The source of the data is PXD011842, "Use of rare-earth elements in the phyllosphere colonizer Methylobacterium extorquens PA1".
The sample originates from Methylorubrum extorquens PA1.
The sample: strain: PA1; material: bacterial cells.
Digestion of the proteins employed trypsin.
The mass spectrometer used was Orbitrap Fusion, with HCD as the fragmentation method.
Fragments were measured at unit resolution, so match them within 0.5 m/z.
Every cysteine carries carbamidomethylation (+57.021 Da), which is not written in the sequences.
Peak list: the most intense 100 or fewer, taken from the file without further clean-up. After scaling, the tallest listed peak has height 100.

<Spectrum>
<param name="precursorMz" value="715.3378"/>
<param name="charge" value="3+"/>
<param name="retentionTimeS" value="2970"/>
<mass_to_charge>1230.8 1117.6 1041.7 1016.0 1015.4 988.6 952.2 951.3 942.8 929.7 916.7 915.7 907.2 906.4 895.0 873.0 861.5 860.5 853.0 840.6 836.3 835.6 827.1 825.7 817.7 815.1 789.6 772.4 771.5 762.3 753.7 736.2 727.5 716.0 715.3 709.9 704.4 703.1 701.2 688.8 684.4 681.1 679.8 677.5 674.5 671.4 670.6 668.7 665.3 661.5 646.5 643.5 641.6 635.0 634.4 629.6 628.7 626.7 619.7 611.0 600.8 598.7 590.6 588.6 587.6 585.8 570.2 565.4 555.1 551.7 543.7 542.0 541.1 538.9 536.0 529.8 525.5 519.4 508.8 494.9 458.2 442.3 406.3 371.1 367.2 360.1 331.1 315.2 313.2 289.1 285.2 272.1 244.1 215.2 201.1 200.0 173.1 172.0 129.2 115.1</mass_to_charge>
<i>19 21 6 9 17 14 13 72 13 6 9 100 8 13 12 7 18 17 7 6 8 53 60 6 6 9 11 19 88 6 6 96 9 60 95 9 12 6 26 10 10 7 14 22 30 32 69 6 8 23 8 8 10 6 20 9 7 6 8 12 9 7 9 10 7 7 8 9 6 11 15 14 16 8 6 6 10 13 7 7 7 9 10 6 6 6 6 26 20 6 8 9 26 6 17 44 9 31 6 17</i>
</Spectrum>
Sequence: [+43.0058]-AEACQAMGSDRLHGEILSR (confidence 0.85)
Modifications: carbamylation on the N-terminus
Monoisotopic mass: 2142.9899 Da
Bonds covered: 10 of 18
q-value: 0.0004
Order not shown by the fragments: A6-M7, G8-S9, R11-L12, G14-R19
Fragment annotation: 115.1 [b(1)] | 244.1 [b(2) or y(2)-H2O] | 315.2 [b(3)] | 406.3 [y(7)++] | 541.1 [y(9)++] | 598.7 [y(10)++] | 611.0 [b(11)++ or y(16)+++] | 670.6 [y(12)++] | 674.5 [y(6)] | 736.2 [y(13)++ or b(13)++] | 771.5 [y(14)++] | 835.6 [y(15)++] | 915.7 [y(16)++] | 951.3 [y(17)++] | 1015.4 [y(18)++]